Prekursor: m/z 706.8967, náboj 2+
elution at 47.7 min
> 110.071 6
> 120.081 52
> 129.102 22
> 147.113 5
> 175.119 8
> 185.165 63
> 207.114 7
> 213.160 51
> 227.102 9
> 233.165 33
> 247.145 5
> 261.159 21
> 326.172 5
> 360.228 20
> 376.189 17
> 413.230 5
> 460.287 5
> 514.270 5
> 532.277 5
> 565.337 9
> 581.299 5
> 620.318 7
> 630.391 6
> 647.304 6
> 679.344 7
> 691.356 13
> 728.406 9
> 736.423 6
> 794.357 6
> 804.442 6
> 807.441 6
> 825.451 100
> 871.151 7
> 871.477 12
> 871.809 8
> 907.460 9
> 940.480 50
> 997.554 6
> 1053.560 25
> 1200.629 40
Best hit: LVFLDPYGTLFK
ID confidence: 0.99
Alternatives: none close
Modified residues: none
Theoretical neutral mass: 1411.7751 Da
Precursor mass error: +2.6 ppm
Explained intensity: 80%
Backbone bonds with an ion: 7 of 11
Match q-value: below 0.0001
Protein match: Glycosyl transferase group 1 (Amuc_0637, B2UPJ7)
Observed mass: 1411.779 Da
Order taken from the database: L1-V2, G8-F11
Annotated peaks: 825.451 y7 | 185.165 a2 | 120.081 immonium F | 213.160 b2 | 940.480 y8 | 1200.629 y10 | 233.165 internal FL-CO | 1053.560 y9 | 129.102 y1-H2O | 261.159 internal FL | 360.228 b3 | 376.189 internal FLD | 565.337 y5 | 728.406 y6 | 679.344 internal PYGTLF | 807.441 y7-H2O | 147.113 y1 | 413.230 y7 2+ | 532.277 internal PYGTL | 326.172 internal LDP | 247.145 internal VF

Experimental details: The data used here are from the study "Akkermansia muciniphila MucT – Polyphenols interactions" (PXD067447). Sample from Akkermansia muciniphila ATCC BAA-835. Experimental condition: strain: MucT (ATCC BAA-835); material: cells; medium: basal medium; treatment: vehicle control; time: 21 h. Enzyme: trypsin. Spectra from Orbitrap Exploris 480, fragmentation method HCD.